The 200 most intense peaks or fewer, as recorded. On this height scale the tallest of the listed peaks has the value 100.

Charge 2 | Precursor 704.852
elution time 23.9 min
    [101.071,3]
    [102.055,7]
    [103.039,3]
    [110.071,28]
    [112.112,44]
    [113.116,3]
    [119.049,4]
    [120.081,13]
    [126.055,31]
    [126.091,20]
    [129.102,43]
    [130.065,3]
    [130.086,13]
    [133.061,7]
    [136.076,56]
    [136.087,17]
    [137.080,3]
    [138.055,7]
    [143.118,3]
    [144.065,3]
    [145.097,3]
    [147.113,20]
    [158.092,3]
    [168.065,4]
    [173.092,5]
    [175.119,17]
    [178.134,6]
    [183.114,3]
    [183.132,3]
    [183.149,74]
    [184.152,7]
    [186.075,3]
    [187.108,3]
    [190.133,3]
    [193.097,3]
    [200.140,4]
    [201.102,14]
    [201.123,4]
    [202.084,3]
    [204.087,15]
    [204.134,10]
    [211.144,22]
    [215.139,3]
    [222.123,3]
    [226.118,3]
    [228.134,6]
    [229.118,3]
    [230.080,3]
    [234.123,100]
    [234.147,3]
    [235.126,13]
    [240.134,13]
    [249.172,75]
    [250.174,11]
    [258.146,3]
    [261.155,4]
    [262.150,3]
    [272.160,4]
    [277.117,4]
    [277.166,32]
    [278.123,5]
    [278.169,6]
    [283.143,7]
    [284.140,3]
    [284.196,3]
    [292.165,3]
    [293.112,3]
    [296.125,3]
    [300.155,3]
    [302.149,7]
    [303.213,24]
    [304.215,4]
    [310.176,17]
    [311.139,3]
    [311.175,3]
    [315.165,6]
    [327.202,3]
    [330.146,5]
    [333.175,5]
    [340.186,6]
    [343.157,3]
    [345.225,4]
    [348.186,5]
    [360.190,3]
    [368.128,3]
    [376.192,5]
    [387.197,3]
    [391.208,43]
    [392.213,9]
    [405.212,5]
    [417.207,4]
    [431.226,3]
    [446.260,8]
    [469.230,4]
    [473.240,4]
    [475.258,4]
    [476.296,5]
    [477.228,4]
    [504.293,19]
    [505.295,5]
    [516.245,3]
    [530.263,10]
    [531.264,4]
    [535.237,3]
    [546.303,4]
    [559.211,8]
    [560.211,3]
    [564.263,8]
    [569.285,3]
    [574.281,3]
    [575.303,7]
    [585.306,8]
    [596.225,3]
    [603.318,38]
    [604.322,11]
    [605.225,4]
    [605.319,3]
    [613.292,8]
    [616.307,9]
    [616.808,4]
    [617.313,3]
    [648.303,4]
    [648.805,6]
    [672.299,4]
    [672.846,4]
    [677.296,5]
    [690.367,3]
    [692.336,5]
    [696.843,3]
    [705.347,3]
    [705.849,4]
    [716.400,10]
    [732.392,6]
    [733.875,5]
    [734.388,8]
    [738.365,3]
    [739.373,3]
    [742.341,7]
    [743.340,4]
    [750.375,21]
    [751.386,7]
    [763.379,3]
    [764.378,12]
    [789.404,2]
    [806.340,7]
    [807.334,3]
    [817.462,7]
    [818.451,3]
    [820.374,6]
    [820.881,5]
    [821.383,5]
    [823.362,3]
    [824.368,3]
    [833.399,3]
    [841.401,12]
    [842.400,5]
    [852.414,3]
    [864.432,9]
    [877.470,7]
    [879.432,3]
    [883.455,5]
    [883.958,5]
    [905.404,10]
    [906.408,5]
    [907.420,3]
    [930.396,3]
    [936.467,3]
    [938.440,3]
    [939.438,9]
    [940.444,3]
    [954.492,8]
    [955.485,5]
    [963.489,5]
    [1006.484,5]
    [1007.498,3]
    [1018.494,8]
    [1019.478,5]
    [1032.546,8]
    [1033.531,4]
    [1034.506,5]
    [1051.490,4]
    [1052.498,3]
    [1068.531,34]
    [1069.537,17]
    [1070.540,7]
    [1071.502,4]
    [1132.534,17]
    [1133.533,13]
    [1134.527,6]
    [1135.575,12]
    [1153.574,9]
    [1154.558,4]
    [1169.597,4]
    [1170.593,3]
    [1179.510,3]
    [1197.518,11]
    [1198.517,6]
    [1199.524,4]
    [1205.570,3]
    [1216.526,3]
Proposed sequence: [Delta:H(2)C(2)]-IHNIVEM[Oxidation]GYYK
Confidence in the match: probable, 90%
Modifications: an acetaldehyde adduct on the N-terminus and oxidation on M7 | Monoisotopic mass: 1407.6857 Da | Intensity explained: 36% | Cleavages seen: 9 of 10 | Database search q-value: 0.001 | Taxon: Drosophila melanogaster
Fragment ions: 147.11: y1; 310.18: y2; 473.24: y3; 530.26: y4; 677.30: y5; 806.34: y6; 905.40: y7; 1018.49: y8; 1132.53: y9; 277.17: b2; 391.21: b3; 504.29: b4; 879.43: b7; 936.47: b8; 129.10: y1-H2O; 130.09: y1-NH3; 292.17: y2-H2O; 742.34: y6-CH4SO; 954.49: y8-CH4SO; 1068.53: y9-CH4SO; 112.11: a1; 249.17: a2; 476.30: a4; 672.85: precursor-CH4SO++; 327.20: internal-NIV; 368.13: internal-M[Oxidation]GY; 102.06: E immonium; 110.07: H immonium; 136.08: Y immonium; 113.12: a1 M+1; 137.08: Y immonium M+1; 250.17: a2 M+1; 278.17: b2 M+1; 392.21: b3 M+1; 505.30: b4 M+1; 531.26: y4 M+1; 743.34: y6-CH4SO M+1; 906.41: y7 M+1; 1069.54: y9-CH4SO M+1; 1070.54: y9-CH4SO M+2; 1133.53: y9 M+1; 1134.53: y9 M+2

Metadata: Taxon: Drosophila melanogaster. Experimental condition: material: larval hemolymph; genotype: fat body Mgat2-V5-TurboID (Golgi-targeted); treatment: wing disc ablation. The digesting enzyme was trypsin. Acquisition: HCD on Q Exactive.